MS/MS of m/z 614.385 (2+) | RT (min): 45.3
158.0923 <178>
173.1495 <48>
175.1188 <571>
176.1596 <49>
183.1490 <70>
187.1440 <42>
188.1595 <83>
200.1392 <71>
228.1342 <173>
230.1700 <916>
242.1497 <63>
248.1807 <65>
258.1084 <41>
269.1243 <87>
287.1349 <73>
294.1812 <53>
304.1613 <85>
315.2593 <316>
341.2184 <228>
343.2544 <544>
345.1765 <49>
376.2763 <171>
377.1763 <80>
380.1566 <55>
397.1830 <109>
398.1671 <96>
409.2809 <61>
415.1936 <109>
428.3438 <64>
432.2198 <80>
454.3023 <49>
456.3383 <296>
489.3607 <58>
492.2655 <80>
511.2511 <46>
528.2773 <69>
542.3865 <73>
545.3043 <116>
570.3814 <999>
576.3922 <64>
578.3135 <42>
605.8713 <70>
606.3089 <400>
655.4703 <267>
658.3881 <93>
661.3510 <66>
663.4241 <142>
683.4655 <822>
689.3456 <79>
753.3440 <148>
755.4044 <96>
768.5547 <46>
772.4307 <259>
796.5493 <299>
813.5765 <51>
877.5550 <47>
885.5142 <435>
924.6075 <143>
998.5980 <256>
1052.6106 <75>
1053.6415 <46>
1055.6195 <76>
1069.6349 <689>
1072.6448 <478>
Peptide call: (+229.16)-LINLLQER
Estimated probability: 0.60
Not ruled out: (+229.16)-IINIIQER (confidence 0.35)
Fragment ions, taking the likeliest candidate: [(158.0923, "y1-NH3+"), (175.1188, "y1+"), (200.1392, "IN-CO internal"), (228.1342, "IN internal"), (230.1700, "tag ion"), (242.1497, "LQ internal"), (258.1084, "QE internal"), (287.1349, "y2-NH3+"), (304.1613, "y2+"), (315.2593, "a1+"), (341.2184, "INL internal"), (343.2544, "b1+"), (415.1936, "y3-NH3+"), (428.3438, "a2+"), (432.2198, "y3+"), (454.3023, "INLL internal"), (456.3383, "b2+"), (528.2773, "y4-NH3+"), (542.3865, "a3+"), (545.3043, "y4+"), (570.3814, "b3+"), (605.8713, "parent-NH3++"), (655.4703, "a4+"), (658.3881, "y5+"), (683.4655, "b4+"), (755.4044, "y6-NH3+"), (768.5547, "a5+"), (772.4307, "y6+"), (796.5493, "b5+"), (885.5142, "y7+"), (924.6075, "b6+"), (1053.6415, "b7+")]

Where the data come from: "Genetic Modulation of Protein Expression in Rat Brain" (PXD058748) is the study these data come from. The sample originates from Rattus norvegicus. Sample conditions: material: whole brain. The digest was prepared with trypsin. Note that the data were acquired on Orbitrap Fusion with HCD fragmentation.